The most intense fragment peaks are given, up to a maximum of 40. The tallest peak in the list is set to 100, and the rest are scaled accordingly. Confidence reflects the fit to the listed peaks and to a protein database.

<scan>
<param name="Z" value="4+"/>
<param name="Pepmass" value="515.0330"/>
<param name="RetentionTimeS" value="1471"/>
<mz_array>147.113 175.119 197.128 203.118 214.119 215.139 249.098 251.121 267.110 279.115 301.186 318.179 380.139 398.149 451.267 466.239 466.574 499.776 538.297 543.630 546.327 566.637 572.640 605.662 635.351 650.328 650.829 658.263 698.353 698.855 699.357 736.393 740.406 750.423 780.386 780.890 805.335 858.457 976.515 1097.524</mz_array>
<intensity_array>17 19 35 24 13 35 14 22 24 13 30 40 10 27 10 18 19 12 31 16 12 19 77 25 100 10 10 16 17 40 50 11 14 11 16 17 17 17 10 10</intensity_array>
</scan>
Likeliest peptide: EIVSELDRYIVGHAEAKK
Est. probability: 90%
Modified residues: none
Elemental formula: C91H149N25O29
Theoretical neutral mass: 2056.0953 Da
Precursor mass error: +3.7 ppm
Bond coverage: 7 of 17
Source protein: ATP-dependent protease ATPase subunit HslU (hslU, B8GW06)
Position in protein: 8-25
Species: Caulobacter vibrioides
Interpreted peaks: 572.640 is y15³⁺, 215.139 is a2, 605.662 is y16³⁺, 858.457 is y15²⁺, 147.113 is y1, 543.630 is y14³⁺, 740.406 is y7, 546.327 is y5, 750.423 is y13²⁺

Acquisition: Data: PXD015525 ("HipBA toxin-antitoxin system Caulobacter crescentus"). This one is from Caulobacter vibrioides NA1000. Enzyme: trypsin. Note that the data were acquired on Q Exactive with HCD fragmentation.